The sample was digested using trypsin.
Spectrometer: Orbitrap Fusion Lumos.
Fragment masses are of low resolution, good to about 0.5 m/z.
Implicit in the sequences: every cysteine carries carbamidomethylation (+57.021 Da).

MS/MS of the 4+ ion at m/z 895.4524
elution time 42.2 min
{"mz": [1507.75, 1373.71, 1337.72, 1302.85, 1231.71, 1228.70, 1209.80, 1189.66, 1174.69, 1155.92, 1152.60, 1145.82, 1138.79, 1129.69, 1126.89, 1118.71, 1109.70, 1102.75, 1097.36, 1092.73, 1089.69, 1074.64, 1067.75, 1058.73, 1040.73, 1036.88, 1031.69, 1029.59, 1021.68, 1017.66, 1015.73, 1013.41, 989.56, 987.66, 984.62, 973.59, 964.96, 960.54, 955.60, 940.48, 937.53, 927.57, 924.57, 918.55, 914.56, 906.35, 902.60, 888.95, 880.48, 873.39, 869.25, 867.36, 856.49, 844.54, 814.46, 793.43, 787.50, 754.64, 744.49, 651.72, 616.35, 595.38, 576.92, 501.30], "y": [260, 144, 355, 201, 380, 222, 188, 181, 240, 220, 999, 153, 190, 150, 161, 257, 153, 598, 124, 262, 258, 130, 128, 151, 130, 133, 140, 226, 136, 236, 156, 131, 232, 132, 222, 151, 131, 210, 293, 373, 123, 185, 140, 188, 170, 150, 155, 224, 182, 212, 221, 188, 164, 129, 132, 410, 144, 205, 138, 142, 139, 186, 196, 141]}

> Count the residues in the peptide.
Its length is 34 residues.

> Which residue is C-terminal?
R = arginine.

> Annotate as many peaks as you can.
595.38 y5, 793.43 y7 +PT, 940.48 y8 +F, 1152.60 y10 +PD, 576.92 y10++, 1337.72 y12 +GQ, 1507.75 y14 +GL, 754.64 y14++, 924.57 y17++ +INL, 1017.66 y19++ +DA, 1174.69 y23++, 856.49 b8, 955.60 b9 +V, 1102.75 b10 +F, 1231.71 b11 +E, 616.35 b11++, 1302.85 b12 +A, 1373.71 b13 +A, 1036.88 b20++, 927.57 a9, 1074.64 a10

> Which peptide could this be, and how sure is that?
1. ISISGIREVFEAAGDDAINLGLGQPDFPTPDHAR	almost certain, 99%